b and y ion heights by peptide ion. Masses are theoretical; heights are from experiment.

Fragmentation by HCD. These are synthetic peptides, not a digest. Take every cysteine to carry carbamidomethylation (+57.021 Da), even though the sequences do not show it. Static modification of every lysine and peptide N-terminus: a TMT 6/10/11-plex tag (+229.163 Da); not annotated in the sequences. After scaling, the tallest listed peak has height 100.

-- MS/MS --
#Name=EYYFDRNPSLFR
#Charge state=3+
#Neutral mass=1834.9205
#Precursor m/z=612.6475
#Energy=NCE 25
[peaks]
175.12, 50% (y1)
445.25, 100% (y7++)
552.27, 25% (b6++)
609.29, 25% (b7++)
619.36, 25% (y5)
757.88, 50% (b10++)
831.41, 75% (b11++)
832.41, 25% (b4)
947.43, 50% (b5)

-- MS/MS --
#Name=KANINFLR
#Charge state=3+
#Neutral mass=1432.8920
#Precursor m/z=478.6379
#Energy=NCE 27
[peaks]
175.12, 64% (y1)
288.20, 3% (y2)
294.22, 14% (b1++)
329.74, 9% (b2++)
386.76, 23% (b3++)
435.27, 4% (y3)
443.30, 17% (b4++)
500.32, 74% (b5++)
549.31, 8% (y4)
573.86, 100% (b6++)
630.40, 61% (b7++)
662.40, 5% (y5)
776.44, 5% (y6)
847.48, 8% (y7)

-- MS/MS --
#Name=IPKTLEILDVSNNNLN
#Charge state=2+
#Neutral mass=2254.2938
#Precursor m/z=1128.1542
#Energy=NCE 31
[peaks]
133.06, 2% (y1)
246.14, 3% (y2)
343.25, 58% (b1)
360.19, 3% (y3)
474.23, 2% (y4)
588.27, 3% (y5)
675.31, 7% (y6)
683.96, 21% (b8++)
741.47, 100% (b9++)
774.37, 3% (y7)
791.01, 44% (b10++)
797.56, 5% (b3)
834.52, 20% (b11++)
891.54, 24% (b12++)
898.61, 3% (b4)
948.56, 40% (b13++)
957.03, 3% (y15++)
1005.59, 73% (b14++)
1011.70, 7% (b5)
1062.13, 38% (b15++)
1140.74, 14% (b6)
1253.82, 12% (b7)
1366.91, 9% (b8)
1481.93, 12% (b9)
1581.00, 5% (b10)

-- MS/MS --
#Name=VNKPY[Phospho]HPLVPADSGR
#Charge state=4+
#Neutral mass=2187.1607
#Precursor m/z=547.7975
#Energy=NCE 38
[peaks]
175.12, 11% (y1)
232.14, 1% (y2)
301.65, 17% (y6++)
319.17, 27% (y3)
329.24, 3% (b1)
400.77, 10% (b3++)
426.57, 44% (b6+++)
434.20, 6% (y4)
456.25, 4% (y9++)
458.92, 9% (b7+++)
496.61, 17% (b8+++)
505.24, 10% (y5)
529.63, 6% (b9+++)
570.81, 20% (b5++)
602.29, 100% (y6)
639.34, 96% (b6++)
687.87, 2% (b7++)
701.36, 17% (y7)
744.41, 6% (b8++)
793.95, 3% (b9++)
814.44, 4% (y8)
911.49, 4% (y9)

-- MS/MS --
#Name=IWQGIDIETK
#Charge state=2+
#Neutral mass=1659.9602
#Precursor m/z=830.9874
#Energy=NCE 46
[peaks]
343.25, 100% (b1)
376.28, 27% (y1)
477.32, 31% (y2)
529.33, 35% (b2)
606.37, 16% (y3)
657.39, 23% (b3)
714.41, 21% (b4)
719.45, 16% (y4)
827.50, 4% (b5)
834.48, 7% (y5)
942.52, 21% (b6)
1004.58, 4% (y7)
1055.61, 1% (b7)
1132.64, 1% (y8)
1184.65, 1% (b8)

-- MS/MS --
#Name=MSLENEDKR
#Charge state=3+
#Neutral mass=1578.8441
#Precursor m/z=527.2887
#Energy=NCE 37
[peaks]
175.12, 19% (y1)
266.69, 100% (y2++)
324.21, 8% (y3++)
361.21, 7% (b1)
445.75, 16% (y5++)
448.24, 11% (b2)
510.27, 1% (y6++)
532.38, 5% (y2)
561.33, 14% (b3)
566.81, 1% (y7++)
610.33, 10% (y8++)
690.37, 15% (b4)
703.37, 11% (b8++)
804.41, 6% (b5)
933.45, 5% (b6)
1019.53, 1% (y6)
1048.48, 26% (b7)
1219.65, 1% (y8)

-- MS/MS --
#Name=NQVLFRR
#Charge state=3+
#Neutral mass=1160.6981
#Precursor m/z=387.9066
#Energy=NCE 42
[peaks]
175.12, 100% (y1)
239.65, 4% (y3++)
296.19, 7% (y4++)
331.22, 2% (y2)
344.21, 90% (b1)
345.72, 4% (y5++)
409.75, 3% (y6++)
472.27, 90% (b2)
478.29, 6% (y3)
494.30, 2% (b6++)
571.34, 16% (b3)
591.37, 5% (y4)
684.42, 4% (b4)
690.44, 2% (y5)

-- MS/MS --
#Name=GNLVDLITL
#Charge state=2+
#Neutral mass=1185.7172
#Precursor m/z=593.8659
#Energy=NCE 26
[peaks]
132.10, 4% (y1)
233.15, 70% (y2)
346.23, 2% (y3)
514.32, 7% (b3)
613.39, 14% (b4)
728.41, 80% (b5)
841.50, 100% (b6)
954.58, 83% (b7)
1055.63, 1% (b8)

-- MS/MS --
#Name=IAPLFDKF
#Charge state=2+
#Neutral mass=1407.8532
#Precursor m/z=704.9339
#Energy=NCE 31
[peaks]
343.25, 66% (b1)
414.29, 87% (b2)
498.29, 2% (y6++)
511.34, 2% (b3)
523.34, 69% (y2)
533.81, 3% (y7++)
622.39, 20% (b7++)
624.43, 9% (b4)
638.37, 13% (y3)
771.50, 6% (b5)
785.44, 18% (y4)
886.52, 52% (b6)
898.52, 9% (y5)
995.58, 100% (y6)
1066.61, 64% (y7)

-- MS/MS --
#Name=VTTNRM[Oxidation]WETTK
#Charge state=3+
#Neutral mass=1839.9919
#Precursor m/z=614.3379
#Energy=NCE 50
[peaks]
329.24, 93% (b1)
376.28, 100% (y1)
401.24, 16% (b5++)
430.29, 67% (b2)
477.32, 72% (y2)
531.33, 41% (b3)
578.37, 52% (y3)
645.38, 51% (b4)
707.41, 31% (y4)
893.49, 13% (y5)
1263.64, 5% (b8)
1465.73, 6% (b10)